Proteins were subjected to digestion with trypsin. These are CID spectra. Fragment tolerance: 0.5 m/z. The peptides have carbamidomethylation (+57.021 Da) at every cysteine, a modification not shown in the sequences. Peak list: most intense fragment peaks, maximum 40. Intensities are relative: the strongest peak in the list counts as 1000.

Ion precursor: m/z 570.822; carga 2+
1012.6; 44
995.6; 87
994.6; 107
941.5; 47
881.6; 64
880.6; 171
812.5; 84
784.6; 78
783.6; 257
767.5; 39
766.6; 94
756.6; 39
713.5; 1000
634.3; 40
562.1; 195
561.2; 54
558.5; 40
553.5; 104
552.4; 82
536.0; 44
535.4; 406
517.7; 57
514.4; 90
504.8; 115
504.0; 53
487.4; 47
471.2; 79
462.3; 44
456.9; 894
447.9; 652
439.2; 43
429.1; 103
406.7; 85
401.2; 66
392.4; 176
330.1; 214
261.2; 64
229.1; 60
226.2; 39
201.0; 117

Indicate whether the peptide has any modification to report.
No modifications to list.

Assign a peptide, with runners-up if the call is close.
LDEPVRAVNK (secure, 99%)

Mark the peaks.
201.0 (a2), 229.1 (b2), 261.2 (y2), 330.1 (a3), 392.4 (y7++), 447.9 (y8-H2O++), 456.9 (y8++), 514.4 (y9++), 562.1 (precursor-H2O++), 766.6 (y7-NH3), 767.5 (y7-NH3 13C), 783.6 (y7), 784.6 (y7 13C), 880.6 (b8), 881.6 (b8 13C), 994.6 (b9)

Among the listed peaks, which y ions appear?
y2, y7, y8 and y9.

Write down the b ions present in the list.
b2, b8 and b9.